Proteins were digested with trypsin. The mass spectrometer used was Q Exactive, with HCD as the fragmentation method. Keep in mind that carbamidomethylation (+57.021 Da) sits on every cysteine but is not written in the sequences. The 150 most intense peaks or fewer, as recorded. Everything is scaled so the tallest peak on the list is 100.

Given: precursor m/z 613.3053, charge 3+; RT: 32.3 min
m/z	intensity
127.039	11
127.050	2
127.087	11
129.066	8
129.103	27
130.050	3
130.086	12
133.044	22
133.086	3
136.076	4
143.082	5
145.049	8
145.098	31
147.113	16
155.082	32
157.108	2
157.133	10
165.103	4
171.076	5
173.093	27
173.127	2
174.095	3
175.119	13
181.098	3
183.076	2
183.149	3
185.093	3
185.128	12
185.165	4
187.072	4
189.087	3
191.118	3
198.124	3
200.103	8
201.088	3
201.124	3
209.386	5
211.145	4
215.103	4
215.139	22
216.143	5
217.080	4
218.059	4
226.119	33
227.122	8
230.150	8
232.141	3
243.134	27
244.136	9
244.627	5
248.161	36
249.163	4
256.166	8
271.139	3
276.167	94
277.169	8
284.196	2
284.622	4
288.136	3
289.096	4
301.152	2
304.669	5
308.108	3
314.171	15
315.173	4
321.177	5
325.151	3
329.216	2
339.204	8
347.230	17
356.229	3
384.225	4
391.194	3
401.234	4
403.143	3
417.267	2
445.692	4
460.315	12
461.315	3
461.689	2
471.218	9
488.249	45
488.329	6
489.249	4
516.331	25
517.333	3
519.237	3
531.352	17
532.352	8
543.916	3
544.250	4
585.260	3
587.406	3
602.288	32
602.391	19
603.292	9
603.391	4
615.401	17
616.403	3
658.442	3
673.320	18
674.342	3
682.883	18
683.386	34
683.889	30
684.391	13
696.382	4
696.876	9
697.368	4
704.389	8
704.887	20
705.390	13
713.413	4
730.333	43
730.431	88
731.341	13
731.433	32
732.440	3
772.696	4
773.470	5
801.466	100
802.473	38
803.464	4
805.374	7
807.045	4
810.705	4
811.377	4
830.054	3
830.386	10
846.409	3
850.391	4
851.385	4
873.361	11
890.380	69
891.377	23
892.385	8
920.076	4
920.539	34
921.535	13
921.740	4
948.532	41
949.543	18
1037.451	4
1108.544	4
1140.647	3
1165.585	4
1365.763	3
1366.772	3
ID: RLFVVDAFCGANPDTR - near certain, 99%
Modifications: only the fixed ones
Chemical formula: C80H124N24O24S
Calculated mass: 1836.8941 Da
Precursor error: -0.0 ppm
Matched intensity: 51%
Backbone bonds with an ion: 12 of 15
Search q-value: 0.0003
Stretches of unproven order: R1-F3, C9-G10
Peaks accounted for: b2-NH3^2 (127.087); int(GA) (129.066); imm. C(cam) (133.044); y1-H2O (157.108); y1 (175.119); int(DA) (187.072); int(VD) (215.103); int(CG) (218.059); y4^2 (244.627); y2 (276.167); y2 iso1 (277.169); int(CGA) (289.096); int(FC) (308.108); int(VVD) (314.171); int(VVD) iso1 (315.173); y3 (391.194); b7^2 (401.234); int(CGAN) (403.143); b3 (417.267); y8^2 (445.692); y4-NH3 (471.218); y4 (488.249); y4 iso1 (489.249); b4 (516.331); b4 iso1 (517.333); y9^2 (519.237); y5-NH3 (585.260); a5 (587.406); y5 (602.288); y5 iso1 (603.292); b5 (615.401); b5 iso1 (616.403); y6 (673.320); b6 (730.431); b6 iso1 (731.433); b6 iso2 (732.440); a7 (773.470); b7 (801.466); b7 iso1 (802.473); y8-NH3 (873.361); y8 (890.380); y8 iso1 (891.377); y8 iso2 (892.385); a8 (920.539); a8 iso1 (921.535); b8 (948.532); b8 iso1 (949.543); y9 (1037.451); b10 (1165.585)